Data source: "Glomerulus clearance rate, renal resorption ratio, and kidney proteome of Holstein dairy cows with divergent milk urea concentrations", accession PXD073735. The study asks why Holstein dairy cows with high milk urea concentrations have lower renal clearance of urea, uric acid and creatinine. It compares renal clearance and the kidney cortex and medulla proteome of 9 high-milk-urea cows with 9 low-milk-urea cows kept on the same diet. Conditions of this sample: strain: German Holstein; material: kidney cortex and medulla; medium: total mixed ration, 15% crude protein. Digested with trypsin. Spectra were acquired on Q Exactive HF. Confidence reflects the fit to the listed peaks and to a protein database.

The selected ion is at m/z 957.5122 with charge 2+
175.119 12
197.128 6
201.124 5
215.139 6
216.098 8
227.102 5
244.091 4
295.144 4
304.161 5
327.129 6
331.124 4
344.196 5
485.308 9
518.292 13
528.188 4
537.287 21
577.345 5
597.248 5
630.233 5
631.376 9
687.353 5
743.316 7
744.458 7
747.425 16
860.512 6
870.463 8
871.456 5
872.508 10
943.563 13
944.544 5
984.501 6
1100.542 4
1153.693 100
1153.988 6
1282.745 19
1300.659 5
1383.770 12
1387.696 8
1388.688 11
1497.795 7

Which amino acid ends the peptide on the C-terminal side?
R, that is, arginine.

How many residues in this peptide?
Number of residues: 17.

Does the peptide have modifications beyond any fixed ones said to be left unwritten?
No.

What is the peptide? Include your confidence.
1) ISSENTEPLAQLLTLER	very strong

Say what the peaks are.
175.119 → y1
197.128 → int. LT-18
201.124 → b2
215.139 → int. LT
216.098 → int. NT
227.102 → int. EP
244.091 → int. EN
304.161 → y2
331.124 → int. SEN
518.292 → y4
577.345 → y10^2
631.376 → y5
743.316 → b7-18
744.458 → y6
872.508 → y7
943.563 → y8
1153.693 → y10
1282.745 → y11
1383.770 → y12
1497.795 → b14

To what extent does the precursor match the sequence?
A theoretical m/z of 957.5126 puts the error at -0.4 ppm.

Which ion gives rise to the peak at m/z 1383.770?
The annotation at m/z 1383.770 is y12, which stands for the last 12 residues (TEPLAQLLTLER), charge 1+.

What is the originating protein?
E3 ubiquitin-protein ligase (UBR1, E1BIW0), residues 1221 to 1237.

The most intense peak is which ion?
Identity of m/z 1153.693: y10 - the last 10 residues (PLAQLLTLER), charge 1+.